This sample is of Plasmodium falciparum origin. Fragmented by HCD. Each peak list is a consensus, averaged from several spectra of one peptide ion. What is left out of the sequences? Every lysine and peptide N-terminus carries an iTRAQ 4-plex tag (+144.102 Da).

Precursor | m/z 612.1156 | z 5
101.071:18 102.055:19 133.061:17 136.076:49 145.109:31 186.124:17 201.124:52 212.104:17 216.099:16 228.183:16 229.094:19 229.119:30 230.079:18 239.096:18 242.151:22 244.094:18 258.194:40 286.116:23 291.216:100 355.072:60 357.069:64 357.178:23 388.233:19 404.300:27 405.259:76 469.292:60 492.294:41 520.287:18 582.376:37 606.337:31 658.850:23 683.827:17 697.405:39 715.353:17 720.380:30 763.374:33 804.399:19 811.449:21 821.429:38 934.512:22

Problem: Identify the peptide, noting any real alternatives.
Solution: LPNLDNTNNNEANVVDIQLTNNSNK
P(correct): 0.99

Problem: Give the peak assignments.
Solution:
101.071 → immonium Q
102.055 → immonium E
145.109 → tag ion
201.124 → int(LD-CO)
212.104 → int(PN)
216.099 → int(NT)
229.094 → int(NN)
229.119 → int(LD)
230.079 → int(DN)
242.151 → int(IQ)
244.094 → int(NE)
258.194 → b1
291.216 → y1
357.178 → int(DIQ)
388.233 → y2-NH3
405.259 → y2
469.292 → b3
492.294 → y3
582.376 → b4
606.337 → y4
697.405 → b5
720.380 → y5
804.399 → y6-NH3
811.449 → b6
821.429 → y6
934.512 → y7

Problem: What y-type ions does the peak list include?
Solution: y1, y2, y3, y4, y5, y6 and y7.

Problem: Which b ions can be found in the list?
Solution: b1, b3, b4, b5 and b6.